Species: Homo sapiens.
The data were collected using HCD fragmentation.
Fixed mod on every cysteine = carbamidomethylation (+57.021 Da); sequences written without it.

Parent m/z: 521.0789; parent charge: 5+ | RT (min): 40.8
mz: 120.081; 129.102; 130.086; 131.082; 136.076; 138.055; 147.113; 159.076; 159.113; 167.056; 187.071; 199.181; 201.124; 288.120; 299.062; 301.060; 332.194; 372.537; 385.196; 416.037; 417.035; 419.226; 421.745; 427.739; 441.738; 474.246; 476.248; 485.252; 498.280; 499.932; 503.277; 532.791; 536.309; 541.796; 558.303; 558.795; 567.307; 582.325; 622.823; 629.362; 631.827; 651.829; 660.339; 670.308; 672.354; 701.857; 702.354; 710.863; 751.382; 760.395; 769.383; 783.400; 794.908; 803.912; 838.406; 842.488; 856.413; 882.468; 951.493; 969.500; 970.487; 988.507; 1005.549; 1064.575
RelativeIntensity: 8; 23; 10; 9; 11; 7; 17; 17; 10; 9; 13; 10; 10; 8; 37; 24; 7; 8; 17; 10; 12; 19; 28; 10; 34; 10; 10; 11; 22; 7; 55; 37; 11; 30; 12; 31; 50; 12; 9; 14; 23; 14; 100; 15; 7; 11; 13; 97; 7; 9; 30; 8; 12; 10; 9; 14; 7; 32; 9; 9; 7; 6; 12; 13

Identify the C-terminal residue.
Residue: lysine (K).

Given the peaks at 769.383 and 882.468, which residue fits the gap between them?
The gap comes to 113.085. The residue that fits is leucine or isoleucine (L/I), residue mass 113.084.

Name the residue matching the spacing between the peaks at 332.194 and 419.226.
The residue matching the gap of 87.032 is serine (S), residue mass 87.032.

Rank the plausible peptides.
KHSSTEVLLSVTGEQYGRPISGQK [very strong]

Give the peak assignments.
y12++: 660.339
y13++: 710.863
y9++: 503.277
y10++: 567.307
b10-H2O++: 532.791
b8++: 441.738
b8: 882.468
y10-NH3++: 558.795
b7: 769.383
b10++: 541.796
y8++: 421.745
y11++: 631.827
y1-H2O: 129.102
b9++: 498.280
y4: 419.226
y1: 147.113
internal TG: 159.076
b7++: 385.196
y8: 842.488
y6: 629.362
y12-NH3++: 651.829
b10-H2O: 1064.575
y13-NH3++: 702.354
internal GE: 187.071
b11-H2O++: 582.325
y9: 1005.549
y15-H2O++: 794.908
y10-H2O++: 558.303
y13-H2O++: 701.857
imm(Y): 136.076
internal LS: 201.124
y1-NH3: 130.086
y15++: 803.912
y13+++: 474.246
y14++: 760.395
internal TG-CO: 131.082
y11-H2O++: 622.823
internal TGE: 288.120
y3: 332.194

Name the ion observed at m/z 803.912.
You are looking at y15++ at m/z 803.912, which corresponds to the last 15 residues (SVTGEQYGRPISGQK), charge 2+.

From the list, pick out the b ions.
b7, b8, b9 and b10.

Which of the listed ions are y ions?
y1, y3, y4, y6, y8, y9, y10, y11, y12, y13, y14 and y15.